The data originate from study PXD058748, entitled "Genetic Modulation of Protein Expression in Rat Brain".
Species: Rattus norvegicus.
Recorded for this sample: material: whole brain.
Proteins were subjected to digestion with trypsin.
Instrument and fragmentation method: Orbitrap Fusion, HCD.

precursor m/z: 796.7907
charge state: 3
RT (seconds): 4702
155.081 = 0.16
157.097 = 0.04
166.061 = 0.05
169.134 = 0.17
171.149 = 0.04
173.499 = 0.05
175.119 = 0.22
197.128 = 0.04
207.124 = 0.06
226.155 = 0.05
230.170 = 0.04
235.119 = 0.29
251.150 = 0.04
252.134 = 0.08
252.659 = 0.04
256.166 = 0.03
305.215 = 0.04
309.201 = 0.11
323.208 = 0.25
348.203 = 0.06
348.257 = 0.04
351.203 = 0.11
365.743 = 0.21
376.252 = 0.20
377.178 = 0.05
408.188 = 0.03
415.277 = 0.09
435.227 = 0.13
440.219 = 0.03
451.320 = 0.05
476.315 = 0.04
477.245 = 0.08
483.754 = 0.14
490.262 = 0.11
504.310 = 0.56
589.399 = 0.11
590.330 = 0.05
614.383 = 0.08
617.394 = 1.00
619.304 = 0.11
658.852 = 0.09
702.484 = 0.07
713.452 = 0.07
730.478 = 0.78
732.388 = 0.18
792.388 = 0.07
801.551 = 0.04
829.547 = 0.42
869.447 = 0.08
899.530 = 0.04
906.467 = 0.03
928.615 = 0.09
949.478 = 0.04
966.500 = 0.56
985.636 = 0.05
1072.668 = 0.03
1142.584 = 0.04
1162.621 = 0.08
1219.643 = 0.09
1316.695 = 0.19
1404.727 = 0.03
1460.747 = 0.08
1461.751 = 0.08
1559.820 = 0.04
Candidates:
1) [TMTpro]-AQLLVVGSPGPVPHLELSDR [99%]
Molecular formula: C101[13C]7H179N27[15N]2O31
Calculated mass: 2387.3497 Da
Error: +0.2 ppm
Intensity explained: 84%
Bonds covered: 17 of 19
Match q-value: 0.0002
Residues whose order the peaks leave open: P11-V12, S18-D19
Peak identities: 175.119: y1, 377.178: y3, 490.262: y4, 619.304: y5, 732.388: y6, 869.447: y7, 435.227: y7^2, 966.500: y8, 483.754: y8^2, 1162.621: y10, 1219.643: y11, 1316.695: y12, 658.852: y12^2, 1460.747: y14, 1559.820: y15, 376.252: b1, 504.310: b2, 617.394: b3, 730.478: b4, 829.547: b5, 928.615: b6, 985.636: b7, 1072.668: b8, 949.478: y8-NH3, 713.452: b4-NH3, 348.257: a1, 476.315: a2, 589.399: a3, 702.484: a4, 801.551: a5, 155.081: int. PG, 157.097: int. VG, 169.134: int. PV-CO, 197.128: int. PV, 207.124: int. PH-CO, 235.119: int. PH, 251.150: int. HL, 252.134: int. PGP, 256.166: int. VVG, 348.203: int. PHL, 351.203: int. PGPV, 477.245: int. PHLE, 590.330: int. PHLEL, 305.215: tag ion, 1461.751: y14 isotope